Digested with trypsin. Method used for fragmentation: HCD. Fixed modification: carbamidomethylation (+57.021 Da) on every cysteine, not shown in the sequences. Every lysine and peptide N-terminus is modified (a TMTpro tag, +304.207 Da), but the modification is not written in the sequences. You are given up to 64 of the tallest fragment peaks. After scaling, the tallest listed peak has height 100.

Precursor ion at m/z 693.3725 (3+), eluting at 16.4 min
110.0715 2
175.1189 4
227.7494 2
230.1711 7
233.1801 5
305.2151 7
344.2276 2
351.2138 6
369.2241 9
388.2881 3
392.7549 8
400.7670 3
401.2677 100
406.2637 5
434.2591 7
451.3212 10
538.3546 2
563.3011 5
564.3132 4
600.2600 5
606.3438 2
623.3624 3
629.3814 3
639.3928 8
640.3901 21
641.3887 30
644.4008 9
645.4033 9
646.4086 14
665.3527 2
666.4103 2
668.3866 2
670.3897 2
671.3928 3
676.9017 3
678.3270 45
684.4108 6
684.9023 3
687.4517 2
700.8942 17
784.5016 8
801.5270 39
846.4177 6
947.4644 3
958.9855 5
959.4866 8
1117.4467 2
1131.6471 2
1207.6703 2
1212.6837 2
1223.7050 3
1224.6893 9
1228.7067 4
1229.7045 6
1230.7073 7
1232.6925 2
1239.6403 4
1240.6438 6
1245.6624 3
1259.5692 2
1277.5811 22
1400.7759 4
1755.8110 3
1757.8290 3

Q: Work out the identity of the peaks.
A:
451.3212 → y1
801.5270 → y4
401.2677 → y4^2
1131.6471 → y8
1232.6925 → y9
1400.7759 → y11
700.8942 → y11^2
434.2591 → b1
563.3011 → b2
678.3270 → b3
846.4177 → b5
947.4644 → b6
1277.5811 → b10
687.4517 → y3-NH3
344.2276 → y3-NH3^2
784.5016 → y4-NH3
392.7549 → y4-NH3^2
1259.5692 → b10-H2O
406.2637 → a1
351.2138 → int PPR
305.2151 → cleaved tag

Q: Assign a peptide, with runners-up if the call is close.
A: EEDPATGTGDPPRK, confident